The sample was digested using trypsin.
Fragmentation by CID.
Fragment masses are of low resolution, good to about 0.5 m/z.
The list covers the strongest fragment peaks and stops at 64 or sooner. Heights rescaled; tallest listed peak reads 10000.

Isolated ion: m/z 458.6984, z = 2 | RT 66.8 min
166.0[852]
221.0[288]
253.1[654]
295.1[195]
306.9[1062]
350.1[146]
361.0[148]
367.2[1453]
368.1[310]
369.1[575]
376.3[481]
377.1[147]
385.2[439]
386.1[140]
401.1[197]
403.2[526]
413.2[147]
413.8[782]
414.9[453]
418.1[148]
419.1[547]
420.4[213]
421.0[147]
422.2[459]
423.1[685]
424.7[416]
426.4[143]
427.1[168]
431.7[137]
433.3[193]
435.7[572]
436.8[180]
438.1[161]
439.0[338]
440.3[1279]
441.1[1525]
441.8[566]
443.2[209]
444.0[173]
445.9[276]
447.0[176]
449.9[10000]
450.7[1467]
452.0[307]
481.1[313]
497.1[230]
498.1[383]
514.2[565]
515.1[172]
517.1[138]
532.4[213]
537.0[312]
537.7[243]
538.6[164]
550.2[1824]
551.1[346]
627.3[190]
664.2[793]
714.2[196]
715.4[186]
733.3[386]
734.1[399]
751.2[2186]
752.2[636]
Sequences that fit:
1. AMSIM(ox)NSF	0.98
Precursor mass error: -0.8 ppm
Cleavages seen: 4 of 7
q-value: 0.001
Cleavage: one end was not made by the enzyme
Order not shown by the fragments: A1-I4
Peaks accounted for:
- precursor-H2O++, 449.9
- b7, 751.2
- b5, 550.2
- y3, 367.2
- y1, 166.0
- b6, 664.2
- y2, 253.1
- b7 isotope, 752.2
- y4, 514.2
- b4, 403.2
- b4-H2O, 385.2
- b7-H2O, 733.3
- b5 isotope, 551.1
- y3 isotope, 368.1
- y4-NH3, 497.1
- y4 isotope, 515.1
- b4-H2O isotope, 386.1